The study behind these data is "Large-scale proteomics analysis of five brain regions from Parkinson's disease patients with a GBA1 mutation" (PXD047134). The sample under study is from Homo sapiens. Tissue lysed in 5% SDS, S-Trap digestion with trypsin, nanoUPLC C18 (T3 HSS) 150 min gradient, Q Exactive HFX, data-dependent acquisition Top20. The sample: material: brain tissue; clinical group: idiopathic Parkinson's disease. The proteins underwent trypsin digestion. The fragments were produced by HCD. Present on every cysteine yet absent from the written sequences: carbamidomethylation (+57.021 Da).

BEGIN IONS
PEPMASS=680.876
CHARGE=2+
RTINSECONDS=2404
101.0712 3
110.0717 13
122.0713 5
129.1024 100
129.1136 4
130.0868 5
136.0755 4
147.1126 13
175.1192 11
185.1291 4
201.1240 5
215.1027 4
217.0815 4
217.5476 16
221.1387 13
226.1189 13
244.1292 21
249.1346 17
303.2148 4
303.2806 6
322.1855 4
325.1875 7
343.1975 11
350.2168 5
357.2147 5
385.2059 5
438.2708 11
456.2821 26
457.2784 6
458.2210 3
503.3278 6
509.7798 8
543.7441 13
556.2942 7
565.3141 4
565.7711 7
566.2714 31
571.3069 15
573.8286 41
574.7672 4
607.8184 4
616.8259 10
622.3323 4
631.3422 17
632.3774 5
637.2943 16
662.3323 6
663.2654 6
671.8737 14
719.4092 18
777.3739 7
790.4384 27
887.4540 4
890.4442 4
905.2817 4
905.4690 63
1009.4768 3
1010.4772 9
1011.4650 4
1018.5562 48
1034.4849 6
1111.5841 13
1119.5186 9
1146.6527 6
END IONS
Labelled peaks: 147.1126 is y1, 303.2148 is y2, 503.3278 is y4, 632.3774 is y5, 719.4092 is y6, 790.4384 is y7, 905.4690 is y8, 1018.5562 is y9, 509.7798 is y9++, 1146.6527 is y10, 573.8286 is y10++, 631.3422 is y11++, 215.1027 is b2, 343.1975 is b3, 456.2821 is b4, 571.3069 is b5, 607.8184 is b11++, 129.1024 is y1-H2O, 130.0868 is y1-NH3, 887.4540 is y8-H2O, 565.3141 is y10-NH3++, 622.3323 is y11-H2O++, 325.1875 is b3-H2O, 438.2708 is b4-H2O, 671.8737 is p-H2O++, 201.1240 is internal SL, 217.0815 is internal SE, 244.1292 is internal DK, 357.2147 is internal DKL, 129.1136 is imm(R)
Sequences that fit: {"VDKLDASESLRK": "99%"}
Modified residues: none | Bonds covered: 10 of 11 | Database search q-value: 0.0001 | From protein: Clathrin heavy chain 1 (CLTC, Q00610) | Protein positions: 1610-1621 | Precursor neutral mass: 1359.737 Da | Stretches of unproven order: S9-L10